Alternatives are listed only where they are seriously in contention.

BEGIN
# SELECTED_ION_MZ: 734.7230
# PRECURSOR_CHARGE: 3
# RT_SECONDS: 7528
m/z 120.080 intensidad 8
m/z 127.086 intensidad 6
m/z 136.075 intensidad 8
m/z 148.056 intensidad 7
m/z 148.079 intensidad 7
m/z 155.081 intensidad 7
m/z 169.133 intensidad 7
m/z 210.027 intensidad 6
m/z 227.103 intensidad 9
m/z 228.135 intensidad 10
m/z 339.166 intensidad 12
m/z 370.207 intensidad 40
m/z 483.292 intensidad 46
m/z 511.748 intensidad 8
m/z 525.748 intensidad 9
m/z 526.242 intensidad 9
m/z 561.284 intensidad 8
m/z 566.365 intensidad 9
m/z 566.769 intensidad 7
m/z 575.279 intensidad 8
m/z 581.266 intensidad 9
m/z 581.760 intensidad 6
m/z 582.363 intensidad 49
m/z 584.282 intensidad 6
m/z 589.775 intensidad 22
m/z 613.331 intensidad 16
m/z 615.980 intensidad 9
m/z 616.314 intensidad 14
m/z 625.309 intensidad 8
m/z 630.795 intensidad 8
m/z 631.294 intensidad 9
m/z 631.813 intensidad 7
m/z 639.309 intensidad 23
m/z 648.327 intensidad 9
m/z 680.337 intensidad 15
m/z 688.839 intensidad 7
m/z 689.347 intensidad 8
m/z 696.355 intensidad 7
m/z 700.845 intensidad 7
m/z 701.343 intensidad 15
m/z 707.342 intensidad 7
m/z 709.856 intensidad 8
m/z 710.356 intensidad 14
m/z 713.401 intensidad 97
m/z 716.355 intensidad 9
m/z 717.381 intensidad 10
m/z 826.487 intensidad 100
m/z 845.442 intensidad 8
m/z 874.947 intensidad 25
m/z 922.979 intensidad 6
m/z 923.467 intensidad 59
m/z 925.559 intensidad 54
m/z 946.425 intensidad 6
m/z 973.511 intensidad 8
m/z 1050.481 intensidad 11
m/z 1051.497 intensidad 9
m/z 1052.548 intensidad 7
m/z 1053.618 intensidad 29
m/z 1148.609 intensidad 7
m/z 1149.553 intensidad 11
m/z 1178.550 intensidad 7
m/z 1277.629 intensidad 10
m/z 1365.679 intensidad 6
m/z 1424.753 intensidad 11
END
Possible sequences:
1) VPEEEK[+8.0142]DTNVQVLMVLGAGR[+10.0083]	probable
Elemental formula: C81[13C]12H158N20[15N]6O32S
Backbone bonds with an ion: 8 of 19
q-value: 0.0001
Taxon: Homo sapiens
Residues the ladder does not order: V1-N9, G17-R20
Identified fragments: a2 169.133; PE internal 227.103; VQ internal 228.135; y4 370.207; y5 483.292; b9²⁺ 525.748; b10-NH3²⁺ 566.769; b10²⁺ 575.279; y6 582.363; b11-NH3²⁺ 630.795; b11-NH3²⁺ iso1 631.294; b11²⁺ 639.309; b12-NH3²⁺ 680.337; b12²⁺ 688.839; b12²⁺ iso1 689.347; y7 713.401; y8 826.487; y9 925.559; b9 1050.481; y10 1053.618; b10 1149.553; b11 1277.629

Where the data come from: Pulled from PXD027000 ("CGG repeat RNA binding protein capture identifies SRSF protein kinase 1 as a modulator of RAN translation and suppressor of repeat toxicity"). Organism of origin: Homo sapiens. Recorded for this sample: strain: HEK293T; material: cells; extract: FLAG pull-down of PP7-tagged RNA. The peptides result from digestion with trypsin. These are HCD spectra acquired on Orbitrap Fusion.